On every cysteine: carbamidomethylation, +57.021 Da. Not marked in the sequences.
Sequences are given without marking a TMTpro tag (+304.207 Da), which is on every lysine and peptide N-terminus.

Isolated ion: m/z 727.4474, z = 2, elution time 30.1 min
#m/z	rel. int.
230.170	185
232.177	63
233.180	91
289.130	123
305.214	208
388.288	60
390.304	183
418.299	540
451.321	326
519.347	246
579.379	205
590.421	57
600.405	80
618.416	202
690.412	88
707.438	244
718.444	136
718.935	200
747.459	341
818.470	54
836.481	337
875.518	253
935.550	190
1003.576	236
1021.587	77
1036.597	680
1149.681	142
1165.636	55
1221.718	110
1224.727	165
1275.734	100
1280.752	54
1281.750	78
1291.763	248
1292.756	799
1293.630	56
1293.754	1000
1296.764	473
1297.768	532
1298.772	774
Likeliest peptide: ITVEQQK (high, 99%)
PTMs: only the fixed ones
Mass error: +0.4 ppm
Cleavages seen: 6 of 6
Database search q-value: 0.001
Source protein: Ras-related protein Rab-8A (Rab8a, P55258)
Residues: 191-197
Species: Mus musculus
Residues whose order the peaks leave open: none
Marked peaks: {"1036.597": "y6", "418.299": "b1", "747.459": "b4", "836.481": "y4", "451.321": "y1", "875.518": "b5", "519.347": "b2", "707.438": "y3", "1003.576": "b6", "305.214": "cleaved tag", "579.379": "y2", "618.416": "b3", "718.935": "parent-NH3++", "935.550": "y5", "390.304": "a1", "718.444": "parent-H2O++", "690.412": "y3-NH3", "600.405": "b3-H2O", "590.421": "a3", "818.470": "y4-H2O"}

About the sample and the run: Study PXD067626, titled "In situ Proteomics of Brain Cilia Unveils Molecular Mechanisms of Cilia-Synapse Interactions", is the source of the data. Organism of origin: Mus musculus. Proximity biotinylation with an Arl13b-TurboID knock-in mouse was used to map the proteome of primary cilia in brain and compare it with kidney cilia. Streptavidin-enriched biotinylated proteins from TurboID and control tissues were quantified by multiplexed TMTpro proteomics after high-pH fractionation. Sample conditions: extract: streptavidin-enriched biotinylated proteins; fraction: fraction 6. The proteins were cleaved with trypsin. Fragmentation by HCD.